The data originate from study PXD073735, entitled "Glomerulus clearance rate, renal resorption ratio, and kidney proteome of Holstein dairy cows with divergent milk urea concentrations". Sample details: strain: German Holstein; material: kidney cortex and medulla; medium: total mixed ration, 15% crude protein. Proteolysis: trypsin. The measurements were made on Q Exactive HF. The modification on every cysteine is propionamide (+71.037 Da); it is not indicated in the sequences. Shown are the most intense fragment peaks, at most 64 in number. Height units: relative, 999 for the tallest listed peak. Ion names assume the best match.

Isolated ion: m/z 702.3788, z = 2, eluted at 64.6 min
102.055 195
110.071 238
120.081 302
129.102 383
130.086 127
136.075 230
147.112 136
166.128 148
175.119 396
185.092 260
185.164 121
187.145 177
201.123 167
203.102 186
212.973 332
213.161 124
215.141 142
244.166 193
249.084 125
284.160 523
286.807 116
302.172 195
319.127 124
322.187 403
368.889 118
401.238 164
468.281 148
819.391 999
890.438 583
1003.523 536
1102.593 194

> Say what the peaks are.
890.438 y8, 1003.523 y9, 284.160 b3-H2O, 322.187 y2, 175.119 y1, 120.081 imm F, 185.092 b2-H2O, 302.172 b3, 1102.593 y10, 203.102 b2, 201.123 internal TV, 401.238 b4, 213.161 internal VL, 185.164 internal VL-CO

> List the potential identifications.
TTVVLAPLGDDFR
Certainty: 0.99

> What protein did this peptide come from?
Alpha-mannosidase (MAN2A1, F1N7T2), residues 417 to 429.